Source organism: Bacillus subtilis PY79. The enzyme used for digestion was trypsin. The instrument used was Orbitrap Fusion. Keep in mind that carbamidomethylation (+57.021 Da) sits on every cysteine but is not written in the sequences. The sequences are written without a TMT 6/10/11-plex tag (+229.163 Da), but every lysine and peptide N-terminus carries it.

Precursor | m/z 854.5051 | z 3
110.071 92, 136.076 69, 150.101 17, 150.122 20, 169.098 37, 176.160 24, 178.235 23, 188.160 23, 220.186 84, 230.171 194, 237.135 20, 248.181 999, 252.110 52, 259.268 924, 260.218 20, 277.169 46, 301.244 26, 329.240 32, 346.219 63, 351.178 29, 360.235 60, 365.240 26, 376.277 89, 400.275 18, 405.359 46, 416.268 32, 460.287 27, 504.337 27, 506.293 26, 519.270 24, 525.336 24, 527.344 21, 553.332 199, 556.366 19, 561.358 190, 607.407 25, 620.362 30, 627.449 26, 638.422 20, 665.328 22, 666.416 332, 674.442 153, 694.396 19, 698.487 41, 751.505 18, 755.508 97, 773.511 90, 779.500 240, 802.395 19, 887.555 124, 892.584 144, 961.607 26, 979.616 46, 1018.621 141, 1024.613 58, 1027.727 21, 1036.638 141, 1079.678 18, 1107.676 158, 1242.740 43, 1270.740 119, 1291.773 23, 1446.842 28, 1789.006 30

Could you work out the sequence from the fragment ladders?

Since the precursor at m/z 854.5051 has charge 3+, its neutral mass is 2560.493 Da.

With water plus a proton (19.018) as the starting point, the y ladder from the C-terminus reads:
y1 376.277: +357.259 = K(+229.16)
y2 504.337: +128.060 = Q
y3 561.358: +57.021 = G
y4 674.442: +113.084 = L/I
y5 773.511: +99.069 = V
y6 887.555: +114.044 = N
y7 1024.613: +137.058 = H
y(n) 1291.773: +267.160 = a gap, not read here
Going from the last y ion to the whole peptide (MH+): 1269.73 = a gap, not read here

Starting from a proton (1.007), the b series reads from the N-terminus:
b1 329.240: +328.233 = V with the terminal +229.16
b2 416.268: +87.028 = S
b3 553.332: +137.064 = H
b4 666.416: +113.084 = L/I
b5 779.500: +113.084 = L/I
b6 892.584: +113.084 = L/I
b7 979.616: +87.032 = S
b8 1036.638: +57.022 = G
b9 1107.676: +71.038 = A
b10 1270.740: +163.064 = Y
b(n) 1789.006: +518.266 = a gap, not read here

These singly charged ions give only part of the sequence: VSHLLLSGAY{267.160}HNVLGQK. L stands for leucine or isoleucine, which have the same mass.

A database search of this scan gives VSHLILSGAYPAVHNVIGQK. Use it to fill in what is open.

PAV weighs 267.158, for the gap of 267.160.
Calculated mass 2560.490 Da; observed 2560.493 Da.

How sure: 0.99
Fragment matches: [(376.28, "y1"), (504.34, "y2"), (561.36, "y3"), (674.44, "y4"), (773.51, "y5"), (887.56, "y6"), (1024.61, "y7"), (1291.77, "y10"), (329.24, "b1"), (416.27, "b2"), (553.33, "b3"), (277.17, "b3++"), (666.42, "b4"), (779.50, "b5"), (892.58, "b6"), (979.62, "b7"), (1036.64, "b8"), (1107.68, "b9"), (1270.74, "b10"), (1789.01, "b15"), (961.61, "b7-H2O"), (1018.62, "b8-H2O"), (301.24, "a1"), (525.34, "a3"), (638.42, "a4"), (751.51, "a5"), (1079.68, "a9"), (1242.74, "a10"), (169.10, "int. PA"), (237.14, "int. VH"), (252.11, "int. HN"), (351.18, "int. VHN"), (519.27, "int. PAVHN"), (110.07, "Imm-H"), (136.08, "Imm-Y"), (230.17, "intact tag")]